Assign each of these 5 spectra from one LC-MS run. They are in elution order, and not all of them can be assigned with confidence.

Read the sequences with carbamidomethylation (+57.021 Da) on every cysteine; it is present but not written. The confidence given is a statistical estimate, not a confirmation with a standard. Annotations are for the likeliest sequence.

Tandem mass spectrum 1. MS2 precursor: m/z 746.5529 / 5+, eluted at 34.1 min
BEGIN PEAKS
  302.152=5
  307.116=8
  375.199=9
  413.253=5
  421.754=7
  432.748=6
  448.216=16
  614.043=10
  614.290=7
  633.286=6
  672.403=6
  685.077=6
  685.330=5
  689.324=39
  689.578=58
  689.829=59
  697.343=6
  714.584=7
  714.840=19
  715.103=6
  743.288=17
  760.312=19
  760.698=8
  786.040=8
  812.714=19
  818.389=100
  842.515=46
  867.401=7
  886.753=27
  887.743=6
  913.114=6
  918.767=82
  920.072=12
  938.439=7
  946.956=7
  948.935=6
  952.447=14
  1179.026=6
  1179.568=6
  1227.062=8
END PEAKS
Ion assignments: 302.152 = internal PGF; 743.288 = b_7-NH3+; 760.312 = b_7+; 786.040 = y_19+++; 818.389 = y_20+++; 867.401 = y_21+++; 918.767 = y_23+++; 938.439 = y_15-NH3++; 946.956 = y_15++; 952.447 = y_24+++; 1227.062 = y_20++
Call: SNENSEVITPGFPPNHDQGEQYEHNRVHKPDR picked at isotope +1
ID confidence: 60%
Not ruled out: something unlisted (40%)

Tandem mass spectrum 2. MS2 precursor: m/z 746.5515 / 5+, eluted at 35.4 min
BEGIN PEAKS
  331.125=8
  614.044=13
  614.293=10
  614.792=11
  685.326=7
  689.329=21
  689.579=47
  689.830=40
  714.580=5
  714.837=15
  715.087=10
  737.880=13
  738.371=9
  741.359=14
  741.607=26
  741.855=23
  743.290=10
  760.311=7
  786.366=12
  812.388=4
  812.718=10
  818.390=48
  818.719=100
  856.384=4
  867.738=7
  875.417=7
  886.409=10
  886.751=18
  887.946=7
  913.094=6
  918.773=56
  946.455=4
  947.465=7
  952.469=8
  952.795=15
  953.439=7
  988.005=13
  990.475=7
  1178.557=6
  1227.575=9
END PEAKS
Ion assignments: 331.125 = b_3+; 743.290 = b_7-NH3+; 760.311 = b_7+; 818.390 = y_20+++; 818.719 = y_20+++ isotope; 856.384 = b_8-NH3+; 886.409 = y_22+++; 886.751 = y_22+++ isotope; 918.773 = y_23+++; 952.469 = y_24+++; 1178.557 = y_19++
Call: SNENSEVITPGFPPNHDQGEQYEHNRVHKPDR picked at isotope +1
ID confidence: 50%
Not ruled out: something unlisted (50%)

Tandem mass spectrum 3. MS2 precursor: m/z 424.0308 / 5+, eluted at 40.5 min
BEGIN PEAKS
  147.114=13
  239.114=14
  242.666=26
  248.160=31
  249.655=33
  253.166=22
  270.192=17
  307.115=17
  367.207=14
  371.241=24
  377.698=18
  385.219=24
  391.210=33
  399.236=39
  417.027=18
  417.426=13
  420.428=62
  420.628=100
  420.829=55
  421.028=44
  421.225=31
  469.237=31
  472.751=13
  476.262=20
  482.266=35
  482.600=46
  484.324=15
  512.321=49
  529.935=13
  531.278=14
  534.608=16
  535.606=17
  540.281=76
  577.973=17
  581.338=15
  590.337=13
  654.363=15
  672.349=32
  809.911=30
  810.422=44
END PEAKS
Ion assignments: 147.114 = y_1+; 239.114 = internal HT; 248.160 = y_2+; 249.655 = y_4++; 253.166 = b_2-NH3+; 270.192 = b_2+; 367.207 = y_3-H2O+; 371.241 = a_3+; 385.219 = y_3+; 399.236 = b_3+; 420.428 = prec-H2O^5; 420.628 = prec-NH3^5; 420.829 = prec-NH3^5 isotope; 421.028 = prec-NH3^5 2nd isotope; 421.225 = prec-NH3^5 3rd isotope; 469.237 = b_7++; 482.266 = y_11+++; 482.600 = y_11+++ isotope; 484.324 = a_4+; 512.321 = b_4+; 535.606 = y_12+++; 540.281 = b_12+++; 577.973 = b_13+++; 581.338 = y_9-H2O++; 590.337 = y_9++; 654.363 = y_10++; 672.349 = b_5+; 809.911 = b_12++
Call: LRELCHQWLRPEIHTK
ID confidence: 99%

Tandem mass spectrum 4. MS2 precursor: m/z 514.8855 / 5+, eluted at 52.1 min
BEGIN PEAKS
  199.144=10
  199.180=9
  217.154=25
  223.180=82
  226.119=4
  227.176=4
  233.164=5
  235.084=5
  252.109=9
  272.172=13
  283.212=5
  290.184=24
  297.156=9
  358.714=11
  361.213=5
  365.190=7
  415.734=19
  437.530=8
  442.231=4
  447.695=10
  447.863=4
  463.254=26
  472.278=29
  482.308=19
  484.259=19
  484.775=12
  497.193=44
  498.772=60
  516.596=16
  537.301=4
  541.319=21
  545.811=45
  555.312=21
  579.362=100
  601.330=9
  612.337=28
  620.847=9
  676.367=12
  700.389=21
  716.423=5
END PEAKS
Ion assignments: 199.180 = a_2+; 226.119 = internal PQ; 227.176 = b_2+; 252.109 = internal NH; 272.172 = y_2+; 290.184 = y_5++; 297.156 = internal PQA; 358.714 = y_6++; 365.190 = internal LNH; 415.734 = y_7++; 463.254 = b_8++; 472.278 = y_8++; 482.308 = y_4+; 498.772 = b_9++; 537.301 = y_9-NH3++; 545.811 = y_9++; 555.312 = b_10++; 579.362 = y_5+; 601.330 = y_10-NH3++; 612.337 = b_11++; 676.367 = b_12++; 700.389 = b_6+; 716.423 = y_6+
Call: LLAHQHPQAINQQFLNHPPIPR picked at isotope +1
ID confidence: 90%

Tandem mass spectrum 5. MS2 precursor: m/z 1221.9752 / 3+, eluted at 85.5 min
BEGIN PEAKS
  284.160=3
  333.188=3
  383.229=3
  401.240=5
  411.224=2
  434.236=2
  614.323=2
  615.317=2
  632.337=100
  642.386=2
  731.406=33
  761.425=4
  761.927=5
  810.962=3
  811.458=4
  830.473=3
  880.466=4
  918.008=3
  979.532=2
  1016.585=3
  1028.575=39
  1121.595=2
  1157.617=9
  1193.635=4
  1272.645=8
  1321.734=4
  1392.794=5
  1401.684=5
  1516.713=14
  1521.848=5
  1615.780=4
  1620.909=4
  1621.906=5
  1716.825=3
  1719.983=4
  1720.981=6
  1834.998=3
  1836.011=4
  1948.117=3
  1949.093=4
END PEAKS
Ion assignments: 284.160 = b_3-H2O+; 333.188 = y_3+; 383.229 = b_4-H2O+; 401.240 = b_4+; 434.236 = y_4+; 614.323 = y_6-H2O+; 615.317 = y_6-NH3+; 632.337 = y_6+; 642.386 = b_6+; 731.406 = y_7+; 761.425 = b_14++; 761.927 = b_14++ isotope; 810.962 = b_15++; 811.458 = b_15++ isotope; 830.473 = y_8+; 918.008 = b_17++; 1028.575 = y_10+; 1157.617 = y_11+; 1272.645 = y_12+; 1392.794 = b_13+; 1401.684 = y_13+; 1516.713 = y_14+; 1521.848 = b_14+; 1615.780 = y_15+; 1620.909 = b_15+; 1621.906 = b_15+ isotope; 1716.825 = y_16+; 1719.983 = b_16+; 1720.981 = b_16+ isotope; 1834.998 = b_17+; 1836.011 = b_17+ isotope
Call: ISTVIQPLRQNAAEVVDLTVDEDEPTVVPTTSAR
ID confidence: 99%

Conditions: Taxon: Homo sapiens. The digesting enzyme was trypsin. The fragmentation method was HCD.